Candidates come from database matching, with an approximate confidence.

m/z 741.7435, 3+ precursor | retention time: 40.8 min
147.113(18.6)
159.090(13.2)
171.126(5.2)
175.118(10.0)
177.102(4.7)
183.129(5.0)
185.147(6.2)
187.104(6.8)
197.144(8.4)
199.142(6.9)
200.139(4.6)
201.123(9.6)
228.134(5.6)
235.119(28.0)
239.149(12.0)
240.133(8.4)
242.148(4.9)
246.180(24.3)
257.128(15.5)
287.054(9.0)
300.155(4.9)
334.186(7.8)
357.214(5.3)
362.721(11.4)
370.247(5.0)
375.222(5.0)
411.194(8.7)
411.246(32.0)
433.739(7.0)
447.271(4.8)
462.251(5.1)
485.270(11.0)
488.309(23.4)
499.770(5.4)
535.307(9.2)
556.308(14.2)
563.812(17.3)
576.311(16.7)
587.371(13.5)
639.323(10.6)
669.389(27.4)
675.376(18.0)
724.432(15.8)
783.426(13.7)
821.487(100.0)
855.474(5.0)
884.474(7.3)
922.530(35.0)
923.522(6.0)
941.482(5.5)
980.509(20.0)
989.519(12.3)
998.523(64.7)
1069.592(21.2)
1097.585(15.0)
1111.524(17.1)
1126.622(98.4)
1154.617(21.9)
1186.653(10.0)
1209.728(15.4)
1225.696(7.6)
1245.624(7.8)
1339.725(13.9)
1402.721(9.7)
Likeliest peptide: KQLDALGGTGGVGFTPHVIEVK (secure)
Modified residues: none; Error: +1.2 ppm; Backbone bonds with an ion: 17 of 21; Neutral mass: 2222.209 Da
Peak identities: {"y(1)": 147.113, "int(LGG)": 228.134, "int(PH)": 235.119, "b(2)-H2O": 239.149, "b(2)-NH3": 240.133, "int(QL)": 242.148, "y(2)": 246.180, "int(LDA)": 300.155, "int(PHV)": 334.186, "y(3)-H2O": 357.214, "y(6)++": 362.721, "b(3)": 370.247, "y(3)": 375.222, "y(7)++": 411.246, "b(9)-H2O++": 433.739, "int(PHVI)": 447.271, "b(10)-H2O++": 462.251, "b(4)": 485.270, "y(4)": 488.309, "b(11)++": 499.770, "y(9)++": 535.307, "b(5)": 556.308, "y(10)++": 563.812, "int(PHVIE)": 576.311, "y(5)": 587.371, "b(6)": 669.389, "int(PHVIEV)": 675.376, "y(6)": 724.432, "b(8)": 783.426, "y(7)": 821.487, "b(9)": 884.474, "y(8)": 922.530, "b(11)-H2O": 980.509, "b(20)++": 989.519, "b(11)": 998.523, "y(9)": 1069.592, "b(12)": 1097.585, "y(10)": 1126.622, "b(13)": 1154.617, "y(11)": 1225.696, "y(13)": 1339.725, "b(15)": 1402.721}

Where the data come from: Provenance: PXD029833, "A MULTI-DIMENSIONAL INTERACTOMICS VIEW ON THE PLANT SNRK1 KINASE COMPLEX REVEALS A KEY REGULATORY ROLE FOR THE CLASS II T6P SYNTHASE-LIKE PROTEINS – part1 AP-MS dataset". Sample source (organism): Arabidopsis thaliana. The peptides result from digestion with trypsin.